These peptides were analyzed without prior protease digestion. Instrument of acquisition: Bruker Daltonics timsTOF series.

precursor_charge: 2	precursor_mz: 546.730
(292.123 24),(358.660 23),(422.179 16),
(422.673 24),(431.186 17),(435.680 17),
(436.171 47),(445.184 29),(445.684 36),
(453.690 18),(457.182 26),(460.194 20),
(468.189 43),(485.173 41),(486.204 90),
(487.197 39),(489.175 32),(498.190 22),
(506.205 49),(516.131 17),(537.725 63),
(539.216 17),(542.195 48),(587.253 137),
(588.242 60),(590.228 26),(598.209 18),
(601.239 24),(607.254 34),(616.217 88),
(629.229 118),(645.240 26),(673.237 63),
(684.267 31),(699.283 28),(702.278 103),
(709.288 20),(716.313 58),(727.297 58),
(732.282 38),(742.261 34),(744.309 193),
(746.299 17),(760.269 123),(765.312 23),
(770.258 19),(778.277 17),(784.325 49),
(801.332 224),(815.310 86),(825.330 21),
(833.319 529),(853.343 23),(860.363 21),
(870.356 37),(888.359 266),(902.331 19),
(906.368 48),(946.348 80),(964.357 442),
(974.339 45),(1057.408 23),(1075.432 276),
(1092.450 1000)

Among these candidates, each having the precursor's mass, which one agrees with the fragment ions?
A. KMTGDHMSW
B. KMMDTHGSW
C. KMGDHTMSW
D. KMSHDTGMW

Selected: B, KMMDTHGSW. Matched b and y ion counts: 6 for A, 11 for B, 5 for C and 4 for D.

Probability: 99%
Fragment matches:
| m/z | ion |
|---|---|
| 292.12 | y2 |
| 435.68 | b8-18^2+ |
| 436.17 | b8-17^2+ |
| 468.19 | y4-18 |
| 485.17 | MDTH internal |
| 486.20 | y4 |
| 489.18 | b4-17 |
| 506.21 | b4 |
| 537.73 | parent-18^2+ |
| 587.25 | y5 |
| 590.23 | b5-17 |
| 607.25 | b5 |
| 684.27 | y6-18 |
| 702.28 | y6 |
| 716.31 | a6 |
| 744.31 | b6 |
| 801.33 | b7 |
| 815.31 | y7-18 |
| 833.32 | y7 |
| 860.36 | a8 |
| 870.36 | b8-18 |
| 888.36 | b8 |
| 946.35 | y8-18 |
| 964.36 | y8 |
| 1092.45 | parent |